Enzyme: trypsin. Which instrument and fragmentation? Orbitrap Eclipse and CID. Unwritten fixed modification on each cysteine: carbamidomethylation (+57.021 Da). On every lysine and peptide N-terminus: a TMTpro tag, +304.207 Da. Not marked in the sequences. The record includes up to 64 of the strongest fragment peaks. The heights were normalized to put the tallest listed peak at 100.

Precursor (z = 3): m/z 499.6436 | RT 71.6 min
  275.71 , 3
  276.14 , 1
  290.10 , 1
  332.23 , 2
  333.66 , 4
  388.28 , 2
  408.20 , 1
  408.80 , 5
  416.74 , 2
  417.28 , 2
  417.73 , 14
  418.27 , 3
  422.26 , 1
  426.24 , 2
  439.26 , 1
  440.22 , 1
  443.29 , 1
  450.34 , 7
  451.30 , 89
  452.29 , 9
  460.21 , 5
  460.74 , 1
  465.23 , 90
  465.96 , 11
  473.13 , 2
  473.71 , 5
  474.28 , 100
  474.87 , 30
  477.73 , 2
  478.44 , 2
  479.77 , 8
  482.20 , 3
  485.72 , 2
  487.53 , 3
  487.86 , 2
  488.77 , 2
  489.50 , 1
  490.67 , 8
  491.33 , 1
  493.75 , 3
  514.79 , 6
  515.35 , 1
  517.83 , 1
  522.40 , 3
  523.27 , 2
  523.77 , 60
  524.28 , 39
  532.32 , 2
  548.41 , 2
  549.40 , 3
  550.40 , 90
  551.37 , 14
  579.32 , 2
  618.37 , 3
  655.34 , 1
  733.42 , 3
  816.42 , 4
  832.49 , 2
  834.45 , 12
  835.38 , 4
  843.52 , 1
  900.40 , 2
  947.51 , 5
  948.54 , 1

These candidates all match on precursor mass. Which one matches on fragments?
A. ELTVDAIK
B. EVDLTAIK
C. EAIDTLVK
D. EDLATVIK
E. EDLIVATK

Candidate C: EAIDTLVK. Number of matched b and y ions: 1 for A, 1 for B, 7 for C, 5 for D and 2 for E.

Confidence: 99%
Peak identities: y2 (550.40), y1 (451.30), b5 (834.45), b6 (947.51), b5-H2O (816.42), b4 (733.42), b3 (618.37), y3^2 (332.23), y7^2 (532.32)